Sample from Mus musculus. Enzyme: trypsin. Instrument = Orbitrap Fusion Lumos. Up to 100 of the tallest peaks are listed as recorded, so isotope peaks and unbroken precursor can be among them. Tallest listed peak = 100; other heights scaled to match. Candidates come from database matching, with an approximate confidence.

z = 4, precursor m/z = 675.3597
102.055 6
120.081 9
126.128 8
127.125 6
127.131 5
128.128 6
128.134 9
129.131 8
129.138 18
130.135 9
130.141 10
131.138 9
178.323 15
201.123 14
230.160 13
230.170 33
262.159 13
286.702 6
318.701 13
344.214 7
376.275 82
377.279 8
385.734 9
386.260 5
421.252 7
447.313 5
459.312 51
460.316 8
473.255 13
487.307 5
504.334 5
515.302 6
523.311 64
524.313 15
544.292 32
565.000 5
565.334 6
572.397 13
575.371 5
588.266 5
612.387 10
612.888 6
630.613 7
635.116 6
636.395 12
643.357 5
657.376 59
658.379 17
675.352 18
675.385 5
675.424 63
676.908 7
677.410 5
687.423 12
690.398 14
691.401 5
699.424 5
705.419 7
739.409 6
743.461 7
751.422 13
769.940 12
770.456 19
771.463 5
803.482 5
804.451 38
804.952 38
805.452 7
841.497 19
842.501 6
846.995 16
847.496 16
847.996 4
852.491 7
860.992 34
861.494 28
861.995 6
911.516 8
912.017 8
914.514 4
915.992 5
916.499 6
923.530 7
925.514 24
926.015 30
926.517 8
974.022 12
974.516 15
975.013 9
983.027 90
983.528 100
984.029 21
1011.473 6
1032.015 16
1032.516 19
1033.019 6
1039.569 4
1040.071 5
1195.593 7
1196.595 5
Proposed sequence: (tmt)-NEALIALLREGES(ph)LEDLM(ox)K(tmt)
ID confidence: firm
Mods: a TMT 6/10/11-plex tag on the N-terminus, phosphorylation on S13, oxidation on M18 and a TMT 6/10/11-plex tag on K19
Molecular formula: C108[13C]8H199N26[15N]2O40PS
Calculated monoisotopic mass: 2697.4066 Da
Precursor mass error: +1.2 ppm
Intensity explained: 75%
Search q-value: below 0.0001
Protein: Plastin-2 (Lcp1, Q61233)
Protein's organism: Mus musculus
Observed mass: 2697.410 Da
Residues whose order the peaks leave open: L7-R9, E10-G11, S13-E15
Ion assignments: immonium E (102.055); reporter (126.128); reporter (127.125); reporter (127.131); reporter (128.128); reporter (128.134); reporter (129.131); reporter (129.138); reporter (130.135); reporter (130.141); reporter (131.138); y2-CH4SO(2+) (230.160); whole tag (230.170); y2(2+) (262.159); y3-CH4SO(2+) (286.702); y3(2+) (318.701); b1 (344.214); y1 (376.275); y1 isotope (377.279); y2-CH4SO (459.312); y2-CH4SO isotope (460.316); b2 (473.255); y2 (523.311); y2 isotope (524.313); b3 (544.292); y3-CH4SO (572.397); b9(2+) (612.387); b9(2+) isotope (612.888); y3 (636.395); b4 (657.376); b4 isotope (658.379); y4-CH4SO (687.423); b11(2+) (705.419); y4 (751.422); b12(2+) (769.940); b5 (770.456); b5 isotope (771.463); b13-H3PO4(2+) (804.451); b13-H3PO4(2+) isotope (804.952); b13-H3PO4(2+) 2nd isotope (805.452); b6 (841.497); b6 isotope (842.501); b14-H3PO4(2+) (860.992); b14-H3PO4(2+) isotope (861.494); b14-H3PO4(2+) 2nd isotope (861.995); y14-H3PO4(2+) (915.992); y14-H3PO4(2+) isotope (916.499); b15-H3PO4(2+) (925.514); b15-H3PO4(2+) isotope (926.015); b15-H3PO4(2+) 2nd isotope (926.517); b16-H3PO4(2+) (983.027); b16-H3PO4(2+) isotope (983.528); b16-H3PO4(2+) 2nd isotope (984.029); b16(2+) (1032.015); b16(2+) isotope (1032.516); b16(2+) 2nd isotope (1033.019); b17-H3PO4(2+) (1039.569); b17-H3PO4(2+) isotope (1040.071)